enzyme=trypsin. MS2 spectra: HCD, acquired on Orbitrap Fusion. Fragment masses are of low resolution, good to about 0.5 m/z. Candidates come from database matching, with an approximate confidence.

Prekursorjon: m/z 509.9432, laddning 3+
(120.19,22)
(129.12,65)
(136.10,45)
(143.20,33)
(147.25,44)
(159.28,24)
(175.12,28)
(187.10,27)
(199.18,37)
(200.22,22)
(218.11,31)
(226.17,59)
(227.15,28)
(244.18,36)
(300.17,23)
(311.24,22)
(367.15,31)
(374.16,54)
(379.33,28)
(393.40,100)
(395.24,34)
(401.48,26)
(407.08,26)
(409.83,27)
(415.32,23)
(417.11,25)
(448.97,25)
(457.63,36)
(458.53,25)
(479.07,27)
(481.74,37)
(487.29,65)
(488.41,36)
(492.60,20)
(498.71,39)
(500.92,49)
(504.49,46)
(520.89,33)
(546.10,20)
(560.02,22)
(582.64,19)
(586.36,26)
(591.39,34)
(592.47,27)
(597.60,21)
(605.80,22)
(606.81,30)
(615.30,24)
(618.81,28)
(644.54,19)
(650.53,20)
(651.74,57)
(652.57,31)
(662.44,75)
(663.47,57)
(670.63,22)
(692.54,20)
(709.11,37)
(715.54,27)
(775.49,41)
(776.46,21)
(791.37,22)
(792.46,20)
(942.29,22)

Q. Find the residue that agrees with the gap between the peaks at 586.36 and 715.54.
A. The match is glutamate (E): gap 129.18, residue mass 129.04.

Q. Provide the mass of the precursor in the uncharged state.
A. 1526.808 Da, found by subtracting 1.00728 from the m/z and multiplying the difference by 3.

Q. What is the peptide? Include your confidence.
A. {"SKRDYYEVLGVAK": "very strong, 99%"}

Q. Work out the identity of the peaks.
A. y1-H2O (129.12), immonium Y (136.10), y1 (147.25), y3++ (159.28), y2 (218.11), b4++ or y5++ (244.18), y3-NH3 (300.17), y4 (374.16), b6++ (407.08), y5 or b4 (487.29), y6 (586.36), y7 (715.54), b7 (942.29)

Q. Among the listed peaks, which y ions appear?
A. y1, y2, y3, y4, y6 and y7.

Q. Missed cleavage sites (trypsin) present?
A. 2 altogether: after K2 and R3.

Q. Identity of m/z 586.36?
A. The peak at m/z 586.36 comes from y6, that is, the last 6 residues (VLGVAK), charge 1+.

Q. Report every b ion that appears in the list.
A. b6 and b7.